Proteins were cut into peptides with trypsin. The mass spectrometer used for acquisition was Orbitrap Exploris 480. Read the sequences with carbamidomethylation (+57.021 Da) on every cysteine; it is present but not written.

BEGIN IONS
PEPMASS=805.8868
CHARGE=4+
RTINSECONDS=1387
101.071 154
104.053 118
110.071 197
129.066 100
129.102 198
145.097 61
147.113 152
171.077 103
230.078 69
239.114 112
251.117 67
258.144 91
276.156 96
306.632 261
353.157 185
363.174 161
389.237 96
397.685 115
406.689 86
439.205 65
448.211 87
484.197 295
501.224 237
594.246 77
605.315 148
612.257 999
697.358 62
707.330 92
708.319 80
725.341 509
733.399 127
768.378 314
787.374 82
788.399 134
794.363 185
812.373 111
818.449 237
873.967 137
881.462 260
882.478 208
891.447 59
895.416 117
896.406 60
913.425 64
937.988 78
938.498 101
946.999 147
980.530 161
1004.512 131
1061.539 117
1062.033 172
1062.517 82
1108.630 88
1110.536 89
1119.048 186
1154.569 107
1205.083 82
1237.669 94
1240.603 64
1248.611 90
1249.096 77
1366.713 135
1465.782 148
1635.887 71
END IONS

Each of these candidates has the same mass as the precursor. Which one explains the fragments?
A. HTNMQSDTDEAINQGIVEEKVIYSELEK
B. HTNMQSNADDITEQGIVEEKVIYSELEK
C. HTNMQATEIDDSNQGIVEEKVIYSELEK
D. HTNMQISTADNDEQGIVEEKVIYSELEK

D, that is, HTNMQISTADNDEQGIVEEKVIYSELEK. Matches among the b and y ions: 20 for A, 21 for B, 21 for C and 32 for D.

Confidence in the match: confident, 99%
Explained peaks:
  101.07 immonium Q
  104.05 immonium M
  110.07 immonium H
  129.10 y1-H2O
  147.11 y1
  230.08 internal-DN
  239.11 b2
  258.14 y2-H2O
  276.16 y2
  306.63 b5^2+
  353.16 b3
  363.17 b6^2+
  389.24 y3
  397.69 b7-H2O^2+
  406.69 b7^2+
  448.21 b8-H2O^2+
  484.20 b4
  594.25 b5-H2O
  605.32 y5
  612.26 b5
  707.33 b6-H2O
  708.32 b6-NH3
  725.34 b6
  733.40 y12^2+
  768.38 y6
  794.36 b7-H2O
  812.37 b7
  818.45 y14^2+
  873.97 y15-NH3^2+
  881.46 y7
  882.48 y15^2+
  895.42 b8-H2O
  913.43 b8
  937.99 y16-H2O^2+
  938.50 y16-H2O^2+ 13C
  947.00 y16^2+
  980.53 y8
  1004.51 y17^2+
  1061.54 y18^2+
  1062.03 y18^2+ 13C
  1108.63 y9
  1110.54 y19-NH3^2+
  1119.05 y19^2+
  1154.57 y20^2+
  1205.08 y21^2+
  1237.67 y10
  1248.61 y22^2+
  1366.71 y11
  1465.78 y12
  1635.89 y14